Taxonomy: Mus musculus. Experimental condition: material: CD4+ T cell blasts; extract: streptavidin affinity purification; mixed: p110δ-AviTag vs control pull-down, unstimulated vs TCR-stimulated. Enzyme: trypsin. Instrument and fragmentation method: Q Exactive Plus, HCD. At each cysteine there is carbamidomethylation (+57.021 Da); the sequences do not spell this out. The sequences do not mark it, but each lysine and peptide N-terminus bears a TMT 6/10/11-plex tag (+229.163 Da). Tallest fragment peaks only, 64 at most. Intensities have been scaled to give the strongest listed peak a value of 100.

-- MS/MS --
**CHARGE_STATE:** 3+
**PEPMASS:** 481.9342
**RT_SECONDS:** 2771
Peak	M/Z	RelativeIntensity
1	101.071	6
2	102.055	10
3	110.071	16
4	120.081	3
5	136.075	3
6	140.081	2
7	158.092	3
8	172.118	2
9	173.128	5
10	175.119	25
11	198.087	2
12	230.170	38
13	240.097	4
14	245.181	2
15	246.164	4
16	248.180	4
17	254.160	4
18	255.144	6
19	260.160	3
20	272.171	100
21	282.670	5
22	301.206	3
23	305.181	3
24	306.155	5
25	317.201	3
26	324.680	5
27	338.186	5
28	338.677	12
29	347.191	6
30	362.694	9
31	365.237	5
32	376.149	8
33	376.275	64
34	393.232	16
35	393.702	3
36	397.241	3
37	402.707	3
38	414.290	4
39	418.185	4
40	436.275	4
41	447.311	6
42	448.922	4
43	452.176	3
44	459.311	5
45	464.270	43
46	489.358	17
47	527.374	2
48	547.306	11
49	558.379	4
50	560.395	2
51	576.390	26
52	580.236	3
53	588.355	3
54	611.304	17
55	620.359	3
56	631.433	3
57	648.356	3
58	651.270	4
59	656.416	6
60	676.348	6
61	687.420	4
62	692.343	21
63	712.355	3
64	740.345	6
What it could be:
1. YAM[+15.9949]EQSIK (prob. 99%)
PTMs: oxidation on M3; Molecular formula: C58[13C]8H108N12[15N]2O19S; Calculated mass: 1442.7845 Da; Precursor error: -2.6 ppm; Matched intensity: 46%; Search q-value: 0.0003; From protein: Poly(U)-binding-splicing factor PUF60 (Puf60, Q3UEB3); Species: Mus musculus; Precursor neutral mass: 1442.781 Da
Fragment ions:
- 376.275: y1
- 464.270: b2
- 230.170: tag ion
- 576.390: y3
- 611.304: b3
- 489.358: y2
- 393.232: b1
- 547.306: b3-CH4SO
- 102.055: E immonium
- 101.071: Q immonium
- 740.345: b4
- 676.348: b4-CH4SO
- 365.237: a1
- 436.275: a2
- 558.379: y3-H2O
- 687.420: y4-NH3
- 712.355: a4
- 136.075: Y immonium
- 245.181: y2(2+)